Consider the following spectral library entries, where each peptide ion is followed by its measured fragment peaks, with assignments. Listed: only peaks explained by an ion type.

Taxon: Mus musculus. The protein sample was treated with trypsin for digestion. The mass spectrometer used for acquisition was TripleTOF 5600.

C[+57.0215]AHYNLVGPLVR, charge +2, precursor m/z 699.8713
110.073	65	imm(H)
136.075	28	imm(Y)
204.080	21	a2+
351.125	59	b3-H2O+
369.131	90	b3+
467.299	17	y4-NH3+
541.344	76	y5+
584.336	35	y10++
640.415	39	y6+
646.237	29	b5+
691.357	16	precursor-NH3++
759.322	31	b6+
850.522	21	y8-NH3+
858.391	25	b7+
867.554	52	y8+
1030.608	100	y9+
1167.646	31	y10+
Match confidence: 99%

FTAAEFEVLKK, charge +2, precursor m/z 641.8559
120.081	100	imm(F)
129.103	40	y1-H2O+
221.128	60	a2+
231.112	69	b2-H2O+
244.132	15	internal TAA
249.123	40	b2+
259.109	17	internal EF-H2O
272.124	15	internal AAE
275.211	30	y2+
277.119	46	internal EF
302.154	45	b3-H2O+
320.160	12	b3+
376.184	39	internal FEV
388.150	23	internal EFE-H2O
388.289	25	y3+
406.164	14	internal EFE
487.365	25	y4+
892.505	32	y7+
963.553	16	y8+
Match confidence: 99%

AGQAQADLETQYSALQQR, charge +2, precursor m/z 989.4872
101.071	23	a2+
175.119	26	y1+
257.125	85	b3+
303.174	26	y2+
328.158	41	b4+
431.241	38	y3+
439.188	23	b5-NH3+
456.216	26	b5+
510.225	18	b6-NH3+
544.325	39	y4+
615.365	37	y5+
702.380	61	y6+
755.365	24	b8+
865.453	54	y7+
993.504	39	y8+
1094.556	65	y9+
1205.571	21	y10-H2O+
1223.589	100	y10+
1318.660	18	y11-H2O+
1336.683	43	y11+
1434.677	18	b14+
1451.724	45	y12+
Match confidence: 99%

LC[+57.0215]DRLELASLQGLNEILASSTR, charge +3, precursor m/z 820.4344
244.091	42	internal NE
259.143	32	y2-NH3+
357.178	42	internal LNE
450.227	42	y4+
521.268	68	y5+
634.357	100	y6+
747.429	31	y7+
759.385	54	a6+
787.375	68	b6+
876.473	43	y8+
900.470	45	b7+
971.487	45	b8+
990.532	34	y9+
1030.529	42	a9+
1040.510	60	b9-H2O+
1058.530	50	b9+
1143.612	38	y11-NH3+
1160.640	79	y11+
1271.665	38	y12-NH3+
1299.665	35	b11+
Match confidence: 99%

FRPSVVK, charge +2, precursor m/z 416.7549
120.082	17	imm(F)
129.103	54	y1-H2O+
130.086	34	y1-NH3+
147.112	32	y1+
256.165	10	y5-H2O++
287.148	100	b2-NH3+
304.179	78	b2+
460.264	46	a4+
470.250	18	b4-H2O+
488.258	56	b4+
529.333	17	y5+
587.334	85	b5+
686.403	25	b6+
Match confidence: 85%